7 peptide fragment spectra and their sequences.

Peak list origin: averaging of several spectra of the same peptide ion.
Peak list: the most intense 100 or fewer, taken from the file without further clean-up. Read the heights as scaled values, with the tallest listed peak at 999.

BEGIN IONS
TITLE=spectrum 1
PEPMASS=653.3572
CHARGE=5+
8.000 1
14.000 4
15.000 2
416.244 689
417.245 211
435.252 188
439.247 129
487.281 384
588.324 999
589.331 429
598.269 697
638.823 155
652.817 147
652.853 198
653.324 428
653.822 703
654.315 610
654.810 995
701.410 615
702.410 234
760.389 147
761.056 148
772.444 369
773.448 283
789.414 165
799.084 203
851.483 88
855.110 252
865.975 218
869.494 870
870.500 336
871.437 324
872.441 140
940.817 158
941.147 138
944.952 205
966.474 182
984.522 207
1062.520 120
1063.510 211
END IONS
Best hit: LTTKPNESLYEQKPEEPKPAIPALTAPTAK
P(correct): 90%
Formula: C147H240N36O47; Bonds covered: 11 of 29
Marked peaks: 416.244 is y4, 417.245 is y4 iso1, 435.252 is y9++, 487.281 is y5, 588.324 is y6, 589.331 is y6 iso1, 638.823 is b11++, 701.410 is y7, 702.410 is y7 iso1, 761.056 is b20+++, 772.444 is y8, 773.448 is y8 iso1, 851.483 is y9-H2O, 865.975 is y17++, 869.494 is y9, 870.500 is y9 iso1, 871.437 is b8, 872.441 is b8 iso1, 984.522 is b9

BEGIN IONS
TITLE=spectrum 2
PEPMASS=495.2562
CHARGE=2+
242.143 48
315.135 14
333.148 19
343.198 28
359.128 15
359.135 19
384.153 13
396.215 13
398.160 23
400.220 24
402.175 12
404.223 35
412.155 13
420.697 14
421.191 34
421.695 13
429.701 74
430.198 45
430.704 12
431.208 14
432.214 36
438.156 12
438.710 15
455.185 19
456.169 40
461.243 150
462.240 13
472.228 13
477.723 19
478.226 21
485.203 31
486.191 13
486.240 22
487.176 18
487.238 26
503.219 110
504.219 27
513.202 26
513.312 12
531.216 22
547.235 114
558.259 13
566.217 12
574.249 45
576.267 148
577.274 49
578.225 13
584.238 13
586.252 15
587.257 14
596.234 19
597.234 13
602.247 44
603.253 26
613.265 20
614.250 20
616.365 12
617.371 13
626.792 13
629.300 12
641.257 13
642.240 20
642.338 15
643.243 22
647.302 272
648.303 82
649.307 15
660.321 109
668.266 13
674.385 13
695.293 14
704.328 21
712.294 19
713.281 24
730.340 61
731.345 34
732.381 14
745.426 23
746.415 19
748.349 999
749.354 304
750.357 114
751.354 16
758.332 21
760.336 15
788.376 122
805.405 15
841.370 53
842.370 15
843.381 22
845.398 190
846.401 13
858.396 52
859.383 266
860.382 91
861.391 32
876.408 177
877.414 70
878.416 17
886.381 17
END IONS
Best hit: LQTADGWAK
P(correct): 99%
Formula: C44H68N12O14; Bonds covered: 7 of 8
Marked peaks: 242.143 is b2, 315.135 is GWA internal, 343.198 is b3, 359.128 is DGW internal, 396.215 is b4-H2O, 404.223 is y3, 429.701 is y8-H2O++, 430.198 is y8-H2O++ iso1, 430.704 is y8-H2O++ iso2, 438.710 is y8++, 461.243 is y4, 462.240 is y4 iso1, 486.240 is precursor-H2O++, 558.259 is y5-H2O, 576.267 is y5, 577.274 is y5 iso1, 629.300 is y6-H2O, 647.302 is y6, 648.303 is y6 iso1, 649.307 is y6 iso2, 730.340 is y7-H2O, 731.345 is y7-H2O iso1, 748.349 is y7, 749.354 is y7 iso1, 750.357 is y7 iso2, 751.354 is y7 iso3, 843.381 is b8, 858.396 is y8-H2O, 859.383 is y8-NH3, 860.382 is y8-NH3 iso1, 861.391 is y8-NH3 iso2, 876.408 is y8, 877.414 is y8 iso1, 878.416 is y8 iso2

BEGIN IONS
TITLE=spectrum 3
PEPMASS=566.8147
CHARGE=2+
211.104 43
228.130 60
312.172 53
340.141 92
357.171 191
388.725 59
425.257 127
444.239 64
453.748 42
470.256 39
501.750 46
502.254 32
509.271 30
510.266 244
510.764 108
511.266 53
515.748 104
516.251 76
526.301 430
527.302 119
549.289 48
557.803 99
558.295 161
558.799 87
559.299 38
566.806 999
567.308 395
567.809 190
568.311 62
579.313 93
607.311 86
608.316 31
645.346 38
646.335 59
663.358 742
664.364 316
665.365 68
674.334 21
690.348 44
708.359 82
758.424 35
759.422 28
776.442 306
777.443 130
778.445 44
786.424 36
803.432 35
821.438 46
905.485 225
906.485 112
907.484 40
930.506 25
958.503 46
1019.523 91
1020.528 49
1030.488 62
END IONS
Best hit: LNELHTLHR
P(correct): 99%
Formula: C49H81N17O14; Bonds covered: 8 of 8
Marked peaks: 211.104 is b2-NH3, 228.130 is b2, 312.172 is y2, 340.141 is b3-NH3, 357.171 is b3, 388.725 is y6++, 425.257 is y3, 444.239 is y7-H2O++, 470.256 is b4, 501.750 is y8-NH3++, 502.254 is y8-NH3++ iso1, 509.271 is y4-NH3, 510.266 is y8++, 510.764 is y8++ iso1, 511.266 is y8++ iso2, 526.301 is y4, 527.302 is y4 iso1, 557.803 is precursor-H2O++, 558.295 is precursor-NH3++, 558.799 is precursor-NH3++ iso1, 559.299 is precursor-NH3++ iso2, 566.806 is precursor++, 567.308 is precursor++ iso1, 567.809 is precursor++ iso2, 568.311 is precursor++ iso3, 579.313 is a5, 607.311 is b5, 608.316 is b5 iso1, 645.346 is y5-H2O, 646.335 is y5-NH3, 663.358 is y5, 664.364 is y5 iso1, 665.365 is y5 iso2, 690.348 is b6-H2O, 708.359 is b6, 758.424 is y6-H2O, 759.422 is y6-H2O iso1, 776.442 is y6, 777.443 is y6 iso1, 778.445 is y6 iso2, 803.432 is b7-H2O, 821.438 is b7, 905.485 is y7, 906.485 is y7 iso1, 907.484 is y7 iso2, 930.506 is a8, 958.503 is b8, 1019.523 is y8, 1020.528 is y8 iso1

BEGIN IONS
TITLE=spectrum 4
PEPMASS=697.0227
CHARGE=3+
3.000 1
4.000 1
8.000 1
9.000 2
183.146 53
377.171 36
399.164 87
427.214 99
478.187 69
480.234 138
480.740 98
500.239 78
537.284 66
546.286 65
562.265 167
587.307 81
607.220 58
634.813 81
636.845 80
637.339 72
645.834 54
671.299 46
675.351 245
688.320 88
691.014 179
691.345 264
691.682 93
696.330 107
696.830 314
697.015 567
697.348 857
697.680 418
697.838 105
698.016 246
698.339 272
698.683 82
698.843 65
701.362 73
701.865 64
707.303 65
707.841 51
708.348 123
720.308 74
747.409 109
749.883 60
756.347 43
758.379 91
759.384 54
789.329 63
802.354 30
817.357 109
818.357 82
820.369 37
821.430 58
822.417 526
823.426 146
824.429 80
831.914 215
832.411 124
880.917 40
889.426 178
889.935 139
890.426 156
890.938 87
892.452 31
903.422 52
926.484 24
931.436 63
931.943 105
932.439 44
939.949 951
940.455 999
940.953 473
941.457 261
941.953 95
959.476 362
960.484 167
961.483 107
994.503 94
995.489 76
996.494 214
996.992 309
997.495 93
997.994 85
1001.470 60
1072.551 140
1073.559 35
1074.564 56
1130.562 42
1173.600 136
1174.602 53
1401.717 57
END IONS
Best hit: PITDFNEVTLHFIQC[Carbamidomethyl]VR
P(correct): 99%
Formula: C94H145N25O27S; Bonds covered: 13 of 16
Marked peaks: 183.146 is a2, 427.214 is b4, 478.187 is TDFN internal, 480.234 is y7++, 480.740 is y7++ iso1, 562.265 is y4, 587.307 is y9++, 636.845 is y10++, 637.339 is y10++ iso1, 671.299 is b6-NH3, 675.351 is y5, 688.320 is b6, 691.014 is precursor-H2O+++, 691.345 is precursor-NH3+++, 691.682 is precursor-NH3+++ iso1, 697.015 is precursor+++, 697.348 is precursor+++ iso1, 697.680 is precursor+++ iso2, 698.016 is precursor+++ iso3, 701.362 is y11++, 701.865 is y11++ iso1, 707.841 is b12++, 758.379 is y12++, 817.357 is b7, 818.357 is b7 iso1, 822.417 is y6, 823.426 is y6 iso1, 824.429 is y6 iso2, 831.914 is y13++, 832.411 is y13++ iso1, 880.917 is y14-NH3++, 889.426 is y14++, 889.935 is y14++ iso1, 890.426 is y14++ iso2, 890.938 is y14++ iso3, 931.436 is y15-NH3++, 931.943 is y15-NH3++ iso1, 932.439 is y15-NH3++ iso2, 939.949 is y15++, 940.455 is y15++ iso1, 940.953 is y15++ iso2, 941.457 is y15++ iso3, 959.476 is y7, 960.484 is y7 iso1, 961.483 is y7 iso2, 996.494 is y16++, 996.992 is y16++ iso1, 997.495 is y16++ iso2, 997.994 is y16++ iso3, 1072.551 is y8, 1073.559 is y8 iso1, 1130.562 is b10, 1173.600 is y9, 1174.602 is y9 iso1, 1401.717 is y11

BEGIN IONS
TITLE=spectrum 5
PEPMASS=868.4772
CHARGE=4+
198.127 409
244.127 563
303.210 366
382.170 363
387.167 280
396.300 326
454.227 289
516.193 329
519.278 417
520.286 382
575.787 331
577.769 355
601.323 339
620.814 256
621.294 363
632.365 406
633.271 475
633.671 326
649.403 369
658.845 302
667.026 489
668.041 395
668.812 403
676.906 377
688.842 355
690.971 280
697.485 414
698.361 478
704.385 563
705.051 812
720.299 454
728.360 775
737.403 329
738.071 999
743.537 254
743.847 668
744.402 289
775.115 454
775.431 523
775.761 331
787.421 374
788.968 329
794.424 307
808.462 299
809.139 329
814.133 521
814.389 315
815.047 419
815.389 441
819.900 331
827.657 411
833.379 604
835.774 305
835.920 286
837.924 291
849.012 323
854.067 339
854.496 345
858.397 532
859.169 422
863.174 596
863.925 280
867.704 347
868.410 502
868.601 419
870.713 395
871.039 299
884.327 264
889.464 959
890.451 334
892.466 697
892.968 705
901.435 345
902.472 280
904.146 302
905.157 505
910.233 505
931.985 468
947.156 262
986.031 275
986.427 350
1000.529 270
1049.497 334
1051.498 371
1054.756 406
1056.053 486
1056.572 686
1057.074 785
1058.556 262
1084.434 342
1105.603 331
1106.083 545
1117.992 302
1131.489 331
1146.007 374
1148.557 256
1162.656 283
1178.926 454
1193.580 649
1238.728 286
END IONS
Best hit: LGYHYLISHGVYLATIPVIVLVC[Carbamidomethyl]GAELGSLSR
P(correct): 90%
Formula: C161H256N40O43S; Bonds covered: 13 of 31
Marked peaks: 519.278 is y5, 601.323 is b16+++, 620.814 is b11++, 632.365 is y6, 633.671 is b17+++, 704.385 is b19+++, 737.403 is y14++, 744.402 is y7-NH3, 775.115 is b21+++, 794.424 is b14++, 835.920 is b15-H2O++, 889.464 is y9, 892.466 is b16-H2O++, 892.968 is b16-H2O++ iso1, 904.146 is b25+++, 947.156 is b26+++, 1049.497 is y10, 1056.053 is b19++, 1056.572 is b19++ iso1, 1057.074 is b19++ iso2, 1105.603 is b20++, 1131.489 is y11-NH3, 1148.557 is y11

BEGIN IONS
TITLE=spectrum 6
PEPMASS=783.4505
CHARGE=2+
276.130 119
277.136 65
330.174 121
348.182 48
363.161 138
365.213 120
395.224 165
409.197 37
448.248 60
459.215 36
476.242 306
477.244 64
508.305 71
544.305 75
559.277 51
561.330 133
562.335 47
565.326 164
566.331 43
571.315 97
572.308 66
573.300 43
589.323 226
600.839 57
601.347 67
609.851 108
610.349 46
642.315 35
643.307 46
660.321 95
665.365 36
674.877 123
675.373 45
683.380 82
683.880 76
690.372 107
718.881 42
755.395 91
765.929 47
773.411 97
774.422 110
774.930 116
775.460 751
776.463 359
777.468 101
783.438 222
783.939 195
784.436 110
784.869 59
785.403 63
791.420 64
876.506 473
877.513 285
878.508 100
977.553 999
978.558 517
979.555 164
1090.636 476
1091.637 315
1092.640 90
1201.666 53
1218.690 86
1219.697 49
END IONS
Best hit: LSFQLTTPLGLTFK
P(correct): 99%
Formula: C75H120N16O20; Bonds covered: 9 of 13
Marked peaks: 276.130 is FQ internal, 330.174 is b3-H2O, 348.182 is b3, 363.161 is SFQ internal, 395.224 is y3, 448.248 is a4, 459.215 is b4-NH3, 476.242 is b4, 477.244 is b4 iso1, 508.305 is y4, 561.330 is a5, 562.335 is a5 iso1, 565.326 is y5, 566.331 is y5 iso1, 571.315 is b5-H2O, 572.308 is b5-H2O iso1, 589.323 is b5, 600.839 is y11-H2O++, 601.347 is y11-H2O++ iso1, 609.851 is y11++, 610.349 is y11++ iso1, 674.877 is y12-NH3++, 675.373 is y12-NH3++ iso1, 683.380 is y12++, 683.880 is y12++ iso1, 690.372 is b6, 773.411 is b7-H2O, 774.930 is precursor-NH3++, 775.460 is y7, 776.463 is y7 iso1, 777.468 is y7 iso2, 783.438 is precursor++, 783.939 is precursor++ iso1, 784.436 is precursor++ iso2, 791.420 is b7, 876.506 is y8, 877.513 is y8 iso1, 878.508 is y8 iso2, 977.553 is y9, 978.558 is y9 iso1, 979.555 is y9 iso2, 1090.636 is y10, 1091.637 is y10 iso1, 1092.640 is y10 iso2, 1201.666 is y11-NH3, 1218.690 is y11, 1219.697 is y11 iso1

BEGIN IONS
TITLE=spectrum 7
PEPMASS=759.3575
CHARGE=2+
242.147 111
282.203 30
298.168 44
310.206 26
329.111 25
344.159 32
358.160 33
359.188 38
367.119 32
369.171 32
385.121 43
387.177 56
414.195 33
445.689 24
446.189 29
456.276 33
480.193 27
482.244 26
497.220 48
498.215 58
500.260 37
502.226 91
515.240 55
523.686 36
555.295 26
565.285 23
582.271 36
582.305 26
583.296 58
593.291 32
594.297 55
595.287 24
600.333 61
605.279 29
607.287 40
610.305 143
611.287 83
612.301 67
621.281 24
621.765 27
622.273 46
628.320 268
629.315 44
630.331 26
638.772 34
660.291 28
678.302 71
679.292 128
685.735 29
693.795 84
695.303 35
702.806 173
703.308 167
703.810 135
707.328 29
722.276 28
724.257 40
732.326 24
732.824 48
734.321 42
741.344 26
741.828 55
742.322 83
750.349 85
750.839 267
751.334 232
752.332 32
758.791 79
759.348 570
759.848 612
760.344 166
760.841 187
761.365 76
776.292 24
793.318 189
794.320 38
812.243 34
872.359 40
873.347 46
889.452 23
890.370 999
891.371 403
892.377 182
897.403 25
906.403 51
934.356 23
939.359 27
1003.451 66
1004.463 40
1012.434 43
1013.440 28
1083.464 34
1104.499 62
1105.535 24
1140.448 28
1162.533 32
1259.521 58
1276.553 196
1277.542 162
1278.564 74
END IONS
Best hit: LQN[Deamidated]GTLPN[Deamidated]GDASNSK
P(correct): 98%
Formula: C61H100N18O27; Bonds covered: 10 of 14
Marked peaks: 242.147 is b2, 387.177 is N[Deamidated]GTL internal, 414.195 is b4, 445.689 is y9++, 497.220 is b5-H2O, 498.215 is b5-NH3, 502.226 is y10++, 515.240 is b5, 600.333 is a6, 610.305 is b6-H2O, 611.287 is b6-NH3, 612.301 is b6-NH3 iso1, 621.281 is y6, 628.320 is b6, 629.315 is b6 iso1, 638.772 is y13++, 660.291 is y7-H2O, 678.302 is y7, 693.795 is y14-H2O++, 702.806 is y14++, 703.308 is y14++ iso1, 703.810 is y14++ iso2, 750.349 is precursor-H2O++, 750.839 is precursor-NH3++, 751.334 is precursor-NH3++ iso1, 759.348 is precursor++, 759.848 is precursor++ iso1, 760.344 is precursor++ iso2, 760.841 is precursor++ iso3, 776.292 is y8-NH3, 793.318 is y8, 794.320 is y8 iso1, 872.359 is y9-H2O, 873.347 is y9-NH3, 890.370 is y9, 891.371 is y9 iso1, 892.377 is y9 iso2, 897.403 is b9, 1003.451 is y10, 1004.463 is y10 iso1, 1012.434 is b10, 1013.440 is b10 iso1, 1083.464 is b11, 1104.499 is y11, 1259.521 is y13-NH3, 1276.553 is y13, 1277.542 is y13 iso1, 1278.564 is y13 iso2

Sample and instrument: The analysed material came from Zea mays. MS2 fragmentation method: CID.